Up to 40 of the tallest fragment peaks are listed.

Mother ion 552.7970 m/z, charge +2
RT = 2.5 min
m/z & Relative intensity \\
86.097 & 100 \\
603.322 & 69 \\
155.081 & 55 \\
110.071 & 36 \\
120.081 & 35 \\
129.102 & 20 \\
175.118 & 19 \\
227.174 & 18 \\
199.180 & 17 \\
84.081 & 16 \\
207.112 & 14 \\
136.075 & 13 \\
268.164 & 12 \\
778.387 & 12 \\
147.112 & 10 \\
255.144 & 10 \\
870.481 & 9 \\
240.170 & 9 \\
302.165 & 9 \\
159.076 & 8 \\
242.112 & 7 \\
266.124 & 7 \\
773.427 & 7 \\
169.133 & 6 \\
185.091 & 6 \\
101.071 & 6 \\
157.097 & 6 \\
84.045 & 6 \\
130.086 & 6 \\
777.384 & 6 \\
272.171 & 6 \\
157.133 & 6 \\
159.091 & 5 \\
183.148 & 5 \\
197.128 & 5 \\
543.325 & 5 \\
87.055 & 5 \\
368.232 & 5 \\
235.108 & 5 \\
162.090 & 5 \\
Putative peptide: FSPGIPAYPR, 0.99
Modified residues: none | Molecular formula: C53H77N13O13 | Precursor mass error: +2.8 ppm | Bonds covered: 5 of 9 | Order not shown by the fragments: F1-S2, G4-I5, P6-Y8
Peak annotations: 86.097 imm(L/I), 120.081 imm(F), 136.075 imm(Y), 155.081 internal-PG, 157.097 internal-SP-CO, 175.118 y1, 185.091 internal-SP, 207.112 a2, 235.108 b2, 242.112 internal-SPG, 255.144 y2-NH3, 268.164 internal-PGI, 272.171 y2, 302.165 y5++, 603.322 y5, 773.427 y7, 870.481 y8

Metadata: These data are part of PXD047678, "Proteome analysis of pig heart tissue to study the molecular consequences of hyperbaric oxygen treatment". Biological source: Sus scrofa domesticus. Conditions of this sample: material: heart tissue (left ventricle); treatment: control (normobaric ventilation); extract: Triton X-100 soluble supernatant. Digestion enzyme: trypsin. The peptide ions were fragmented by HCD; the mass spectrometer was Q Exactive.